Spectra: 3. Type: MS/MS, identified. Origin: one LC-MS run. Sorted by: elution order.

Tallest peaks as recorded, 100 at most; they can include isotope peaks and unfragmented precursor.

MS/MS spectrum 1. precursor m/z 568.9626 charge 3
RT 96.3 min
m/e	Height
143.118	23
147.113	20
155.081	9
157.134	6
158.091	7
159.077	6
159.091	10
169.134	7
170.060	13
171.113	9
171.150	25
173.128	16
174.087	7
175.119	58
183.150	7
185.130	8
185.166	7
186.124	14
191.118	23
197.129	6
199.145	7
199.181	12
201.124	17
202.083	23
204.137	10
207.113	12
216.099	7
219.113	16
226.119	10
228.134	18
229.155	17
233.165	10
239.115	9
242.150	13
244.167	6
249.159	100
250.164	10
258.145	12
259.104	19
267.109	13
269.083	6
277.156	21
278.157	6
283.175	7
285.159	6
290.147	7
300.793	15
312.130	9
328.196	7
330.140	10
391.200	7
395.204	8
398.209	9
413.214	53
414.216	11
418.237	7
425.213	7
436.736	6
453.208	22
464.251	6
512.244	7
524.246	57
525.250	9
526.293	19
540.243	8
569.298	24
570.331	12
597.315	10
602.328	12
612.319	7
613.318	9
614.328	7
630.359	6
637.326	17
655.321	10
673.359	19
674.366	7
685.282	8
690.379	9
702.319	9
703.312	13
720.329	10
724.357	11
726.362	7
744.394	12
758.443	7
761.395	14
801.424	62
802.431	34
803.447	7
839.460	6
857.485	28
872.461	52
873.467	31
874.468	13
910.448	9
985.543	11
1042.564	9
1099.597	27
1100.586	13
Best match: YLNSGAGGLAGAFIHEK
Estimated confidence: near certain, 99%
Monoisotopic mass: 1703.8631 Da; Matched intensity: 44%
Peak identities: y1 147.113; y3 413.214; y3++ 207.113; y4 526.293; y5 673.359; y6 744.394; y7 801.424; y8 872.461; y8++ 436.736; y9 985.543; y10 1042.564; y11 1099.597; b2 277.156; b3 391.200; b8 720.329; y2-H2O 258.145; y3-H2O 395.204; b8-H2O 702.319; b8-NH3 703.312; a2 249.159; internal SGA 216.099; internal GGL 228.134; internal GLA 242.150; internal NSG 259.104; internal NSGA 330.140; a2 isotope 250.164; b2 isotope 278.157; y3 isotope 414.216; y5 isotope 674.366; y7 isotope 802.431; y8 isotope 873.467; y8 2nd isotope 874.468

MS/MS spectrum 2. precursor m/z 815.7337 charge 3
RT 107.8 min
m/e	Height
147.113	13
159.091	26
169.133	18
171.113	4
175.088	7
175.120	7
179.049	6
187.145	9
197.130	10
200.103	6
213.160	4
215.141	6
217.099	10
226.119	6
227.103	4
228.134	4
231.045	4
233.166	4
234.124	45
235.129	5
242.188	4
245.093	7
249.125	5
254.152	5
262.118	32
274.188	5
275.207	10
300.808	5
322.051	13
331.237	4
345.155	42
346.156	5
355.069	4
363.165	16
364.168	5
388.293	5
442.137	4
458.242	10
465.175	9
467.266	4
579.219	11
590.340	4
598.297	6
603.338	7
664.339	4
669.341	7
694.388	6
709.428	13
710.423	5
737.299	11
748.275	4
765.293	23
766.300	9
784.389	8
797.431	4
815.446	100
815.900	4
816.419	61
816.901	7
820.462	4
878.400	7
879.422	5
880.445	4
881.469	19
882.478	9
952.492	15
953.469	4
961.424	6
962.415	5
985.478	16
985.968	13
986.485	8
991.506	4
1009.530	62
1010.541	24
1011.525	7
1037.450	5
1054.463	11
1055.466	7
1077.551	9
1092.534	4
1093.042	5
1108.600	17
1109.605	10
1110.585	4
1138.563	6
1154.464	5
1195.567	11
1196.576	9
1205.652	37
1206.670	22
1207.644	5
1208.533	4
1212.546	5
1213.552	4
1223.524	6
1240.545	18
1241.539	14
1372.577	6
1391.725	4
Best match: NFTIPDHDNWPVGAGDSSFIKK
Estimated confidence: near certain, 99%
Monoisotopic mass: 2444.1761 Da; Matched intensity: 58%
Peak identities: y1 147.113; y2 275.207; y3 388.293; y6 709.428; y8 881.469; y9 952.492; y10 1009.530; y11 1108.600; y12 1205.652; y12++ 603.338; y13 1391.725; y16++ 879.422; y18++ 985.478; y20++ 1092.534; b2 262.118; b3 363.165; b9 1054.463; b10 1240.545; y10-H2O 991.506; b2-NH3 245.093; b3-H2O 345.155; b4-H2O 458.242; b9-NH3 1037.450; b10-NH3 1223.524; a2 234.124; a10 1212.546; internal PV-CO 169.133; internal TI-CO 187.145; internal PV 197.130; internal TI 215.141; internal VGA 228.134; internal IK 242.188; internal FT 249.125; internal PVG 254.152; internal PDHD 465.175; internal PDHDN 579.219; internal PDHDNW 765.293; imm. W 159.091; a2 isotope 235.129; b3-H2O isotope 346.156; b3 isotope 364.168; internal PDHDNW isotope 766.300; y8 isotope 882.478; y10 isotope 1010.541; b9 isotope 1055.466; y20++ isotope 1093.042; y11 isotope 1109.605; a10 isotope 1213.552; b10 isotope 1241.539

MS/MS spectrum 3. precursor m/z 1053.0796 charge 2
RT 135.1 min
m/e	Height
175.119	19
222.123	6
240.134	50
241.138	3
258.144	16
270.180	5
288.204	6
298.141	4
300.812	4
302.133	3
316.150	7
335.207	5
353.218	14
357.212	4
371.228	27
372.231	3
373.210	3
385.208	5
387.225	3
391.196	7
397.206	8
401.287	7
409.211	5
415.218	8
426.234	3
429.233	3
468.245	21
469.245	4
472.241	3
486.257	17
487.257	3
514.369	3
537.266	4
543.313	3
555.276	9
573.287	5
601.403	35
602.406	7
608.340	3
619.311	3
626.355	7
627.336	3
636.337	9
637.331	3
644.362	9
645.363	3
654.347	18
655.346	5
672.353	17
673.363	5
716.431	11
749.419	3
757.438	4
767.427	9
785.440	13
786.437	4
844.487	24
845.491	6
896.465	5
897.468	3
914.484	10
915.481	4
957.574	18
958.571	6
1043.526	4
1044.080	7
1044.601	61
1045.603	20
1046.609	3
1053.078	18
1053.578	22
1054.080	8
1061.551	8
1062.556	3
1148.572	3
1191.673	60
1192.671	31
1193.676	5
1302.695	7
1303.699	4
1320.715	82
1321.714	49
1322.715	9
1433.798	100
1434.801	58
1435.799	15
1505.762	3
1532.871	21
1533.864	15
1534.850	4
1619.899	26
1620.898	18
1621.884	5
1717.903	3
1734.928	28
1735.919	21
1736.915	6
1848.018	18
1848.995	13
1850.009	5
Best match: EKLDSVIEFSIQDSLLIR
Estimated confidence: near certain, 99%
Monoisotopic mass: 2104.1416 Da; Matched intensity: 90%
Peak identities: y1 175.119; y2 288.204; y3 401.287; y4 514.369; y5 601.403; y6 716.431; y7 844.487; y8 957.574; y9 1044.601; y10 1191.673; y11 1320.715; y12 1433.798; y13 1532.871; y14 1619.899; y15 1734.928; y16 1848.018; b2 258.144; b3 371.228; b4 486.257; b5 573.287; b6 672.353; b7 785.440; b8 914.484; b9 1061.551; b10 1148.572; y11-H2O 1302.695; y15-NH3 1717.903; b2-H2O 240.134; b3-H2O 353.218; b4-H2O 468.245; b5-H2O 555.276; b6-H2O 654.347; b7-H2O 767.427; b8-H2O 896.465; a6 644.362; prec-H2O++ 1044.080; prec++ 1053.078; internal LDS-H2O 298.141; internal DSV 302.133; internal LDS 316.150; internal KLD 357.212; internal LDSV 415.218; internal SVIE 429.233; b2-H2O isotope 241.138; b3 isotope 372.231; b4-H2O isotope 469.245; b4 isotope 487.257; y5 isotope 602.406; a6 isotope 645.363; b6-H2O isotope 655.346; b6 isotope 673.363; b7 isotope 786.437; y7 isotope 845.491; b8-H2O isotope 897.468; b8 isotope 915.481; y8 isotope 958.571; y9 isotope 1045.603; y9 2nd isotope 1046.609; prec++ isotope 1053.578; prec++ 2nd isotope 1054.080; b9 isotope 1062.556; y10 isotope 1192.671; y10 2nd isotope 1193.676; y11-H2O isotope 1303.699; y11 isotope 1321.714; y11 2nd isotope 1322.715; y12 isotope 1434.801; y12 2nd isotope 1435.799; y13 isotope 1533.864; y14 isotope 1620.898; y15 isotope 1735.919; y15 2nd isotope 1736.915

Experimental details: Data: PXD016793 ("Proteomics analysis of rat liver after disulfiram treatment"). Sample source (organism): Rattus norvegicus. Experimental condition: strain: Sprague-Dawley; material: liver; treatment: disulfiram; dose: 100 mg/kg body weight; medium: standard diet; time: 12 weeks. Proteins were cut into peptides with trypsin. Precursors were fragmented using HCD; instrument: Q Exactive.